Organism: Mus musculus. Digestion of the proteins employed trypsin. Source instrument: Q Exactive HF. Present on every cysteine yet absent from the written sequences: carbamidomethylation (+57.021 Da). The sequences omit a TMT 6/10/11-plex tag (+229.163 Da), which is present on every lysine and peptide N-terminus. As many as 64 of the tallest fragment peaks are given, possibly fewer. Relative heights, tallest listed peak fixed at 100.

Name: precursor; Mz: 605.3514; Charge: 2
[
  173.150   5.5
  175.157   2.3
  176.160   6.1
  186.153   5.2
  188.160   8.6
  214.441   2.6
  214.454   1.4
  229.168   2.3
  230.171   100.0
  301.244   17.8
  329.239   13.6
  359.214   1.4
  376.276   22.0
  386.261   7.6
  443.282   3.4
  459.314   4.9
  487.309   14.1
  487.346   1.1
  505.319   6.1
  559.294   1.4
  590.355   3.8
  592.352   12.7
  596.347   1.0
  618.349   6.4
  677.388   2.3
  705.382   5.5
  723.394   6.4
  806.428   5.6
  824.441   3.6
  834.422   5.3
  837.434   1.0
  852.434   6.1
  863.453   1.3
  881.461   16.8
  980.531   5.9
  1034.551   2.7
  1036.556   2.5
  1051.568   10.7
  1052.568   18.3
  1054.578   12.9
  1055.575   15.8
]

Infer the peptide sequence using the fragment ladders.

Precursor (2+) at m/z 605.3514: neutral mass 1208.688 Da.

y ions read from the C-terminal end; the starting point is water plus a proton (19.018):
y1 376.276: +357.258 = K(+229.16)
y2 505.319: +129.043 = E
y3 592.352: +87.033 = S
y4 723.394: +131.042 = M
y5 824.441: +101.047 = T
y6 881.461: +57.020 = G
Last y -> MH+ (whole peptide): 328.23 = V with the terminal +229.16

Starting from a proton (1.007), the b series reads from the N-terminus:
b1 329.239: +328.232 = V with the terminal +229.16
b2 386.261: +57.022 = G
b3 487.309: +101.048 = T
b4 618.349: +131.040 = M
b5 705.382: +87.033 = S
b6 834.422: +129.040 = E
Last b ion to whole peptide (MH+, less water): 357.26 = K(+229.16)

The matching peptide is VGTMSEK; 1208.684 Da is its calculated mass.

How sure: 0.99
Fragment ions: 376.276: y1 +K, 505.319: y2 +E, 592.352: y3 +S, 723.394: y4 +M, 824.441: y5 +T, 881.461: y6 +G, 329.239: b1 +V, 386.261: b2 +G, 487.309: b3 +T, 618.349: b4 +M, 705.382: b5 +S, 834.422: b6 +E, 806.428: y5-H2O, 863.453: y6-H2O, 301.244: a1, 459.314: a3, 590.355: a4, 677.388: a5, 596.347: precursor-H2O++, 230.171: whole tag